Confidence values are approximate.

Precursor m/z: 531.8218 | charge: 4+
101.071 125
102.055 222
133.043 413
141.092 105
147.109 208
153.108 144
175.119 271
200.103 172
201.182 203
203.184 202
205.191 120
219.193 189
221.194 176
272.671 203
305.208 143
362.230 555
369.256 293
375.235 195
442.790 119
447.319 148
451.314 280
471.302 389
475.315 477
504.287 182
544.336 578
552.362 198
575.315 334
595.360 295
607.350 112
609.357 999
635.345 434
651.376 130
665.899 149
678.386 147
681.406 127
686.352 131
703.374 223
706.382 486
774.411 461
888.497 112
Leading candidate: [iTRAQ8plex]-K[iTRAQ8plex]FGFEIIETK[iTRAQ8plex], 99%
Molecular formula: C79[13C]21H162N21[15N]3O25
Matched intensity: 28%
Source protein: N-alpha-acetyltransferase 50 (NAA50, A0A8C2NAP5)
Position in protein: 138-147
Neutral mass: 2123.258 Da
Identified fragments: {"immonium E": 102.055, "tag ion": 305.208, "b1 2+": 369.256, "b2 2+": 442.790, "y1": 451.314, "b3 2+": 471.302, "y2": 552.362, "b5 2+": 609.357, "b6 2+": 665.899, "y3": 681.406}
Probable second peptide in the scan: [iTRAQ8plex]-GLC[Carbamidomethyl]AIAQAESLR (3+, m/z 531.63): y1 175.119, y3 375.235, b2 475.315, y5 575.315, b3 635.345, b4 706.382

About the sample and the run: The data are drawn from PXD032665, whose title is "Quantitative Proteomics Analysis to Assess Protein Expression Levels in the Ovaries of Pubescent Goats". Source organism: Capra hircus. Conditions of this sample: strain: Anhui white goat; material: ovary; itraq mix: prepubertal and pubertal ovaries. Protein cleavage by trypsin. Analysis was carried out on Q Exactive HF.